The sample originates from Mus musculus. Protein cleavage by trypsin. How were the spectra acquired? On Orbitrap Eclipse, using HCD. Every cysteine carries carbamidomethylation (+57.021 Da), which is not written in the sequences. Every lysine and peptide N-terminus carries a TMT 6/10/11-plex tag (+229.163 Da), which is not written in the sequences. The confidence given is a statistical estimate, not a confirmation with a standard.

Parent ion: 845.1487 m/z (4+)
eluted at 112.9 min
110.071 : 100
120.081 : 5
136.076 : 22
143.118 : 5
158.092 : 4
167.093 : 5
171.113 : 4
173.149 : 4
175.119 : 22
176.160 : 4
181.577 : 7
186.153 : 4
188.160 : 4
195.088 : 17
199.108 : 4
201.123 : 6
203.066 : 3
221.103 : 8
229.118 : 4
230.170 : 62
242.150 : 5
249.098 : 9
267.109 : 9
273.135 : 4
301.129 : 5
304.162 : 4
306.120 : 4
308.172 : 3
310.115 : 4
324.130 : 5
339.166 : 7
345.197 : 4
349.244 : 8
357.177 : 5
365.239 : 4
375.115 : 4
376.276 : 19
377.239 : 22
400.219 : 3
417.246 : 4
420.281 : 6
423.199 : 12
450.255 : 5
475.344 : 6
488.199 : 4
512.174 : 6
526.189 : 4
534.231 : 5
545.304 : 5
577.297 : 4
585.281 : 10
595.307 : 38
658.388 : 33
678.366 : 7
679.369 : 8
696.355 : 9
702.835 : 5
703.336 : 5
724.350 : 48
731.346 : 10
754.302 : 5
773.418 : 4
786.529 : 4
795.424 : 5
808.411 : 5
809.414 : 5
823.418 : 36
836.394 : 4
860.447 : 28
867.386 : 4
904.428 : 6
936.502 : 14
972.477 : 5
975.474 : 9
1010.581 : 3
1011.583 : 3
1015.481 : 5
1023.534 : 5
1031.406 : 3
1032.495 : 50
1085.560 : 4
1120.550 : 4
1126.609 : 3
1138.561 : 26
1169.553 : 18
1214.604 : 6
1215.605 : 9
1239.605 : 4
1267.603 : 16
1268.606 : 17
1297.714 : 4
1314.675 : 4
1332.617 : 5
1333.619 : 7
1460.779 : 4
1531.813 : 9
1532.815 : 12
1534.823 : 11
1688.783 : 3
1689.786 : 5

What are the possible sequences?
FW(diox)EVISDEHGIDPTGTYHGDSDLQLER
Assignment confidence: 90%
Not ruled out: none

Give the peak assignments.
110.071 imm. H
120.081 imm. F
136.076 imm. Y
143.118 int. GI-CO
158.092 y1-NH3
167.093 int. HG-CO
171.113 int. GI
175.119 y1
195.088 int. HG
199.108 int. PT
201.123 int. IS
203.066 int. SD
229.118 int. EV
230.170 cleaved tag
242.150 int. LQ
249.098 int. EH-H2O
267.109 int. EH
273.135 int. YH-CO
301.129 int. YH
304.162 y2
306.120 int. EHG-H2O
308.172 int. HGI
310.115 int. HGD
324.130 int. EHG
349.244 a1
357.177 int. DLQ
375.115 int. GDSD
377.239 b1
400.219 y3-NH3
417.246 y3
423.199 int. HGID
545.304 y4
577.297 b2-H2O
585.281 y10++
595.307 b2
658.388 y5
696.355 a3
702.835 b9++
703.336 b9++ M+1
724.350 b3
731.346 b10++
773.418 y6
795.424 a4
823.418 b4
836.394 b12-H2O++
860.447 y7
936.502 b5
975.474 y8
1023.534 b6
1032.495 y9
1120.550 b7-H2O
1138.561 b7
1169.553 y10
1239.605 a8
1267.603 b8
1268.606 b8 M+1
1332.617 y11
1333.619 y11 M+1
1688.783 y15
1689.786 b12

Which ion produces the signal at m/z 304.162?
Ion: y2. m/z: 304.162. Corresponds to the last 2 residues (ER), charge 1+.

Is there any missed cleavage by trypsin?
No missed sites.